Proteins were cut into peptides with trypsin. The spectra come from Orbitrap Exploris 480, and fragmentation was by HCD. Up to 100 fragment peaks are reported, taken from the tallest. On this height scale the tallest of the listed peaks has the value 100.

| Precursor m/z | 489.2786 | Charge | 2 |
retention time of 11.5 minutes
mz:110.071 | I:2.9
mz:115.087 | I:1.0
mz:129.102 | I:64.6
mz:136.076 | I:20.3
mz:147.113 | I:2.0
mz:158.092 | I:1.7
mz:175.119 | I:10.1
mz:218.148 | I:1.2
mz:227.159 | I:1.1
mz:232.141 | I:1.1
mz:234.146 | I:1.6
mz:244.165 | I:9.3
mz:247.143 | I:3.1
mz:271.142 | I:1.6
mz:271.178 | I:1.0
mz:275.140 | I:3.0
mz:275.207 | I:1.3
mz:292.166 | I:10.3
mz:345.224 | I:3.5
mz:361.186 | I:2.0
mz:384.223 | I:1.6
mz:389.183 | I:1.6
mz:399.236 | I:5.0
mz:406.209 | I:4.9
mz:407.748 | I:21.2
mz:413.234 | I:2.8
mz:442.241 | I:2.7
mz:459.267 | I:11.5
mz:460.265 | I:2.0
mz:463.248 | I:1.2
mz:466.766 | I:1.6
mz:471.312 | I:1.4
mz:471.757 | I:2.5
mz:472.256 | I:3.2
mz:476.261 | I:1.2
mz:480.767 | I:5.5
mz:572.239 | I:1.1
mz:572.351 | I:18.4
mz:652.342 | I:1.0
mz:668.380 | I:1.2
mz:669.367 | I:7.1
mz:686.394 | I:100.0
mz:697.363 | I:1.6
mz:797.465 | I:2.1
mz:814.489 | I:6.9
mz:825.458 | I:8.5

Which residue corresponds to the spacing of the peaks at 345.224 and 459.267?
Spacing 114.043 -> asparagine (N), residue mass 114.043.

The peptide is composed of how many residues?
A total of 8 residues.

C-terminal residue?
Arginine [R].

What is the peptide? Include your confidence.
YKNLNGLR
Assignment confidence: firm, 99%

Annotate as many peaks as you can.
136.08 is imm(Y), 158.09 is y1-17, 175.12 is y1, 271.18 is y2-17, 275.14 is b2-17, 292.17 is b2, 345.22 is y3, 389.18 is b3-17, 399.24 is y7-17^2, 406.21 is b3, 407.75 is y7^2, 442.24 is y4-17, 459.27 is y4, 480.77 is precursor-17^2, 572.35 is y5, 669.37 is y6-17, 686.39 is y6, 797.47 is y7-17, 814.49 is y7

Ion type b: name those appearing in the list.
b2 and b3.

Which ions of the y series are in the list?
y1, y3, y4, y5, y6 and y7.

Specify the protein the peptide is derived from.
Uncharacterized protein (Amuc_1229, B2URG9), residues 39 to 46.

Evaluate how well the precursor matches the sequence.
The computed m/z is 489.2800; the error is therefore -2.8 ppm.